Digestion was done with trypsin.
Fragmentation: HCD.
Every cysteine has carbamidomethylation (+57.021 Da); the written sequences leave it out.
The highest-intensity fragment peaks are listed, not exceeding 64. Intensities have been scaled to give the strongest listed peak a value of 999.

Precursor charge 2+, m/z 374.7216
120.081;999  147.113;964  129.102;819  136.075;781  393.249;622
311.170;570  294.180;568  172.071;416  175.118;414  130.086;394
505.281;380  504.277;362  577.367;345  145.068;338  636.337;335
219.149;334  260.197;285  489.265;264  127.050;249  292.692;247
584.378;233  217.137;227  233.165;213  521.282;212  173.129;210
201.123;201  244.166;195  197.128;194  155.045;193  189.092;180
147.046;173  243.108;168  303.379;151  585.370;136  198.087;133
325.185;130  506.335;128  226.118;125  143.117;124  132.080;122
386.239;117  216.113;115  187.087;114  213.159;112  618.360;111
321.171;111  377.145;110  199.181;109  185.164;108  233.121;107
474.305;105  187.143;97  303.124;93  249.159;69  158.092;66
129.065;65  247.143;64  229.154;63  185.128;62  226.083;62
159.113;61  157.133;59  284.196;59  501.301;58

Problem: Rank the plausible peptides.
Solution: GNAIVFK
Match confidence: fairly high

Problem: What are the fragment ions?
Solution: {"147.113": "y1 +K", "294.180": "y2 +F", "393.249": "y3 +V", "506.335": "y4 +I", "577.367": "y5 +A", "172.071": "b2 +GN", "243.108": "b3 +A", "129.102": "y1-18", "130.086": "y1-17", "155.045": "b2-17", "226.083": "b3-17", "284.196": "int AIV", "120.081": "immonium F"}

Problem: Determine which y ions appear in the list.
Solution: y1, y2, y3, y4 and y5.

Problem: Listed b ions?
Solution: b2 and b3.

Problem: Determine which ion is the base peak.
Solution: m/z: 120.081 | Ion: immonium F | Description: the immonium ion of phenylalanine

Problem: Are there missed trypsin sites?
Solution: Zero missed sites.